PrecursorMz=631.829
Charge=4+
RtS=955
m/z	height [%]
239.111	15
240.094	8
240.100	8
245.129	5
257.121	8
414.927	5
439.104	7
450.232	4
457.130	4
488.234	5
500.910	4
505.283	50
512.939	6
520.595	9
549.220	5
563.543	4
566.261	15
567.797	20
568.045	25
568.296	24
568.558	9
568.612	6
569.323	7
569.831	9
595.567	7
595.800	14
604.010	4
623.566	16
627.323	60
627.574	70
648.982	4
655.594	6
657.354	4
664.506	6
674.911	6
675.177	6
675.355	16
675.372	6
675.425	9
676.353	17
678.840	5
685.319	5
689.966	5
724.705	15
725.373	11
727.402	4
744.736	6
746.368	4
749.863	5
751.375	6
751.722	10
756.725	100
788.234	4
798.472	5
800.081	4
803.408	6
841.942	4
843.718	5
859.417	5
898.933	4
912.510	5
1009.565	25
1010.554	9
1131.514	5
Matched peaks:
* 798.472 = y6
* 912.510 = y8 +GG
* 1009.565 = y9 +P
* 505.283 = y9 2+
* 569.323 = y10 2+ +K
* 841.942 = y16 2+
* 675.355 = y20 3+
* 756.725 = y22 3+ +PF
* 567.797 = y22 4+
* 257.121 = b2 +QQ
* 746.368 = b22 3+
* 725.373 = y13-H2O 2+
* 239.111 = b2-H2O
* 240.100 = b2-NH3
* 685.319 = b14-H2O 2+
* 749.863 = b15-NH3 2+
* 627.323 = p-H2O 4+
* 627.574 = p-NH3 4+
* 245.129 = internal PF
* 568.045 = y22 4+ 13C
* 568.296 = y22 4+ 13C2
Candidate peptides:
1. QQPFGGARASGTNDKPGGPHYILR - probable
Modifications: none | Chemical formula: C110H170N36O33 | Calculated monoisotopic mass: 2523.2731 Da | Matched intensity: 61% | Cleavages seen: 8 of 23 | Protein: Delta-1-pyrroline-5-carboxylate dehydrogenase, mitochondrial (Aldh4a1, Q8CHT0) | Taxon: Mus musculus | Neutral mass: 2523.287 Da

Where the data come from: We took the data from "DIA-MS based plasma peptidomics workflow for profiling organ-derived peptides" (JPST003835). Taxonomy: Mus musculus. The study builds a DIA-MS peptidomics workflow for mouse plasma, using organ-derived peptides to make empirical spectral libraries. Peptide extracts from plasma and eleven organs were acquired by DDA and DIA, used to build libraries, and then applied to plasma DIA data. Experimental condition: material: kidney; extract: endogenous peptide extract. The peptides were not produced by a protease digestion step. Spectrometer: timsTOF HT.